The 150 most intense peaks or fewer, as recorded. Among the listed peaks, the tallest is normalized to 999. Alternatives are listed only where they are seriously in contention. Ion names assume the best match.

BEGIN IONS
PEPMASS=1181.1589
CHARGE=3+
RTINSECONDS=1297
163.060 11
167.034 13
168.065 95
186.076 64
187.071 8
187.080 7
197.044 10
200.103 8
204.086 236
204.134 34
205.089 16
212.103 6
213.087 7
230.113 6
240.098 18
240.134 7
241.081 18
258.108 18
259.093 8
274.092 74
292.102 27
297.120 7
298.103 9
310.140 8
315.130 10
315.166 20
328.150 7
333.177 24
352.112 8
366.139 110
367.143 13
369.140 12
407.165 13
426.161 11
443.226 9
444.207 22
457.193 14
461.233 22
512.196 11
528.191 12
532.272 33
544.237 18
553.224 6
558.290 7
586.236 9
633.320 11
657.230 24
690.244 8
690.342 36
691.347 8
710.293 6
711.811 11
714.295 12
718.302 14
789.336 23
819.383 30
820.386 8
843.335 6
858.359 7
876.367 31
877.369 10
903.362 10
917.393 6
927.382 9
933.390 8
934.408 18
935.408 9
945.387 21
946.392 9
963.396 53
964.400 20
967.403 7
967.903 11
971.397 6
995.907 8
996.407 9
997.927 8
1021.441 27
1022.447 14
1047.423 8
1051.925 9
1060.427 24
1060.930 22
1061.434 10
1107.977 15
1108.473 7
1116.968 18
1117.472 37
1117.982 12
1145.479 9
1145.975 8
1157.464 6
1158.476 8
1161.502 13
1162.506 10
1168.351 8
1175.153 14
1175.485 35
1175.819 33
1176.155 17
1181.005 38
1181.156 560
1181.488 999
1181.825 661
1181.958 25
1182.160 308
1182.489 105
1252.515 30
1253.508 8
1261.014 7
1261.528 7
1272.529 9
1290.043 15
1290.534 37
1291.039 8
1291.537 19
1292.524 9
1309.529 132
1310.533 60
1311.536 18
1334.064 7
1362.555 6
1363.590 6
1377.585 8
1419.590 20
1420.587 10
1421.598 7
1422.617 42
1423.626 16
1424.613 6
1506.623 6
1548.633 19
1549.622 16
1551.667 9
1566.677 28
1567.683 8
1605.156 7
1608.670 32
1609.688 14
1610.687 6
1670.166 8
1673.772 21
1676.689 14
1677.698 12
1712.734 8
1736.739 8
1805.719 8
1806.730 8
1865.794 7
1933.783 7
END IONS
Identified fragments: 187.071 -> internal EG; 200.103 -> internal AQ; 204.134 -> y2; 212.103 -> internal GTA-H2O; 230.113 -> internal GTA; 240.098 -> internal EQ-H2O; 240.134 -> b2-H2O; 241.081 -> internal EE-H2O; 258.108 -> internal EQ; 259.093 -> internal EE; 297.120 -> internal EQG-H2O; 310.140 -> internal PTE-H2O; 315.130 -> internal EQG; 315.166 -> b3; 328.150 -> internal PTE; 333.177 -> y3; 443.226 -> y4-H2O; 444.207 -> y4-NH3; 457.193 -> internal PTEE; 461.233 -> y4; 532.272 -> y5; 544.237 -> b6; 586.236 -> internal PTEEE; 633.320 -> y6; 690.342 -> y7; 691.347 -> y7 13C; 710.293 -> b15++; 711.811 -> y14++; 714.295 -> internal PTEEEQ; 718.302 -> b8; 789.336 -> b9; 819.383 -> y8; 820.386 -> y8 13C; 858.359 -> b10-H2O; 876.367 -> b10; 877.369 -> b10 13C; 903.362 -> b18++; 917.393 -> y9-NH3; 933.390 -> y18++; 934.408 -> y9; 935.408 -> a11; 945.387 -> b11-H2O; 946.392 -> b11-H2O 13C; 963.396 -> b11; 964.400 -> b11 13C; 967.403 -> b19++; 967.903 -> b19++ 13C; 995.907 -> b20++; 996.407 -> b20++ 13C; 1021.441 -> y10; 1022.447 -> y10 13C; 1051.925 -> b21-NH3++; 1060.427 -> b21++; 1060.930 -> b21++ 13C; 1061.434 -> b21++ 13C2; 1107.977 -> b22-H2O++; 1108.473 -> b22-H2O++ 13C; 1116.968 -> b22++; 1117.472 -> y21-H2O++; 1117.982 -> y21-H2O++ 13C; 1145.479 -> b23++; 1145.975 -> b23++ 13C; 1161.502 -> b13; 1162.506 -> b13 13C; 1175.153 -> prec-H2O+++; 1175.485 -> prec-NH3+++; 1175.819 -> prec-NH3+++ 13C; 1176.155 -> prec-NH3+++ 13C2; 1181.156 -> prec+++; 1181.488 -> prec+++ 13C; 1181.825 -> prec+++ 13C2; 1182.160 -> prec+++ 13C3; 1252.515 -> y12; 1253.508 -> y12 13C; 1261.014 -> b25++; 1272.529 -> b14-H2O; 1290.043 -> y24++; 1290.534 -> b14; 1291.537 -> b14 13C; 1309.529 -> y13; 1310.533 -> y13 13C; 1311.536 -> y13 13C2; 1419.590 -> b15; 1420.587 -> b15 13C; 1421.598 -> b15 13C2; 1422.617 -> y14; 1423.626 -> y14 13C; 1548.633 -> b16; 1551.667 -> y15; 1605.156 -> b32++; 1608.670 -> y16; 1676.689 -> b17; 1677.698 -> b17 13C; 1736.739 -> y17; 1805.719 -> b18; 1806.730 -> b18 13C; 1865.794 -> y18; 1933.783 -> b19
Likeliest peptide: KEGGGDSSASSPTEEEQEQGEIGAC(cam)SDEGTAQEGK
Reliability: confident, 99%
Modifications: carbamidomethylation on C25 | Formula: C137H217N41O67S | Theoretical neutral mass: 3540.4554 Da | Mass error: -0.2 ppm | Share of listed intensity explained: 78% | Backbone bonds with an ion: 26 of 34 | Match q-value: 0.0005 | Neutral mass: 3540.455 Da | Order taken from the database: K1-G3, G4-D6, P12-T13, A24-C25, G34-K35

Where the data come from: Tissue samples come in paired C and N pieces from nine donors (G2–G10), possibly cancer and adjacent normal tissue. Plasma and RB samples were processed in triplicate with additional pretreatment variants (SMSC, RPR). The protein sample was treated with trypsin for digestion. Ions fragmented via HCD.